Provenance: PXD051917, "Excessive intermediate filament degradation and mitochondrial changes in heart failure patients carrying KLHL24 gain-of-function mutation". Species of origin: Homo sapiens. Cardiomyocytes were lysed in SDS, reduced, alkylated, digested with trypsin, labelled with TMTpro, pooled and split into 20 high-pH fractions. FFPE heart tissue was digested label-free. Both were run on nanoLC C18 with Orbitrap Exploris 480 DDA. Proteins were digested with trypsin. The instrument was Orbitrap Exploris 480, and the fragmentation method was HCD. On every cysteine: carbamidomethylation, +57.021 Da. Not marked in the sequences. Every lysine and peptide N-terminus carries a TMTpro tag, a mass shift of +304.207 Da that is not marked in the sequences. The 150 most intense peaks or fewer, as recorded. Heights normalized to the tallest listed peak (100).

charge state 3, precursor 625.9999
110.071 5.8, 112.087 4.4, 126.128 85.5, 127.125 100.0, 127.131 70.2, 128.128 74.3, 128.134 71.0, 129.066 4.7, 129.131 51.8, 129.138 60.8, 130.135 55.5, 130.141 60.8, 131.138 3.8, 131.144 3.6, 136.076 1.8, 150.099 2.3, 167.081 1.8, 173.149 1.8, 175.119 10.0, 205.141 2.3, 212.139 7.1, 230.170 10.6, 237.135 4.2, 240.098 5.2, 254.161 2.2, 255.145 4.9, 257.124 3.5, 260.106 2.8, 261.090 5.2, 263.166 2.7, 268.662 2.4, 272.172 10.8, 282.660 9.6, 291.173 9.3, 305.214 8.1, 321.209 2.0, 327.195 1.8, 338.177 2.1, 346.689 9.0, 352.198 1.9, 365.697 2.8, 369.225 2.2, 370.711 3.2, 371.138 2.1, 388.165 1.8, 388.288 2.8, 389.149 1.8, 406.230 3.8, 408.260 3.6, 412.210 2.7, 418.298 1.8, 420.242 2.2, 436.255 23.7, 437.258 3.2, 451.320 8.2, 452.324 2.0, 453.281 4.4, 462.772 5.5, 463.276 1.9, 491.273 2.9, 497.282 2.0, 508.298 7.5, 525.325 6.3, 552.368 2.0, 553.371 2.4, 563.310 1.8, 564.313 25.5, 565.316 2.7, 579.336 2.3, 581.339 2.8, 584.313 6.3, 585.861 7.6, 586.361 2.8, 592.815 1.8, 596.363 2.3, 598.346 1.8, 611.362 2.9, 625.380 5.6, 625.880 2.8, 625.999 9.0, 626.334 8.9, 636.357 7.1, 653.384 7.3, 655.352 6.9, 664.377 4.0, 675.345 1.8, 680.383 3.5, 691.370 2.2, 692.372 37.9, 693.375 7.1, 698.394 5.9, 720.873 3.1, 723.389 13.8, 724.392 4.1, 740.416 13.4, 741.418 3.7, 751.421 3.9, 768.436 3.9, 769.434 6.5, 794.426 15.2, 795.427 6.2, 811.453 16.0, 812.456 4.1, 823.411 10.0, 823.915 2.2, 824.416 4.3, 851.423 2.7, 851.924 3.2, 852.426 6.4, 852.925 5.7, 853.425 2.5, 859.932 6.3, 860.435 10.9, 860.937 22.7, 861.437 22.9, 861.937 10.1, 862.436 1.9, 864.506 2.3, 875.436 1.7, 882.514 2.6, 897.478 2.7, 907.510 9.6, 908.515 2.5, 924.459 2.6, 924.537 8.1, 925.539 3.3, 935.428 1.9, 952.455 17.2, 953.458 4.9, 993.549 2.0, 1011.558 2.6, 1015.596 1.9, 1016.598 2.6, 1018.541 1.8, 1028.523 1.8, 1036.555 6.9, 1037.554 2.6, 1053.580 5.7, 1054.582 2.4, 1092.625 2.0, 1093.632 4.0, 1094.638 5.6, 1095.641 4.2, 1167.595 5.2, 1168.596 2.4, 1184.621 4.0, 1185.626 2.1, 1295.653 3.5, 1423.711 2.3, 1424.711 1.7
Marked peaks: 175.119 y1 +R, 272.172 y2 +P, 525.325 y4 +PR, 263.166 y4(2+), 596.363 y5 +A, 653.384 y6 +G, 327.195 y6(2+), 740.416 y7 +S, 370.711 y7(2+), 811.453 y8 +A, 406.230 y8(2+), 924.537 y9 +L, 462.772 y9(2+), 1053.580 y10 +E, 1184.621 y11 +M, 592.815 y11(2+), 720.873 y13(2+) +QQ, 436.255 b1 +M, 564.313 b2 +Q, 692.372 b3 +Q, 823.411 b4 +M, 952.455 b5 +E, 254.161 y2-18, 255.145 y2-17, 508.298 y4-17, 579.336 y5-17, 636.357 y6-17, 723.389 y7-17, 794.426 y8-17, 907.510 y9-17, 1036.555 y10-17, 1167.595 y11-17, 1295.653 y12-17, 1423.711 y13-17, 675.345 b3-17, 935.428 b5-17, 408.260 a1, 664.377 a3, 924.459 a5, 625.999 precursor(3+), 129.066 internal-GA, 257.124 internal-QQ, 260.106 internal-QM, 261.090 internal-ME, 371.138 internal-QME-18, 388.165 internal-QQM, 389.149 internal-QME, 112.087 imm. R-17, 305.214 tag ion, 126.128 reporter ion, 127.125 reporter ion, 127.131 reporter ion, 128.128 reporter ion, 128.134 reporter ion, 129.131 reporter ion, 129.138 reporter ion, 130.135 reporter ion, 130.141 reporter ion, 131.138 reporter ion, 131.144 reporter ion, 437.258 b1+i, 463.276 y9(2+)+i, 565.316 b2+i, 626.334 precursor(3+)+i, 693.375 b3+i, 724.392 y7-17+i, 741.418 y7+i, 795.427 y8-17+i, 812.456 y8+i, 824.416 b4+i, 908.515 y9-17+i, 925.539 y9+i, 953.458 b5+i, 1037.554 y10-17+i, 1054.582 y10+i, 1168.596 y11-17+i, 1185.626 y11+i, 1424.711 y13-17+i
What it could be:
  MQQMELASGAPRPR - firm
Modified residues: only the fixed ones | Formula: C72[13C]7H135N23[15N]2O23S2 | Explained intensity: 77% | Cleavages seen: 12 of 13 | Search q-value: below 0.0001 | From protein: [F-actin]-monooxygenase MICAL3 (MICAL3, Q7RTP6) | Taxon: Homo sapiens | Neutral mass: 1874.978 Da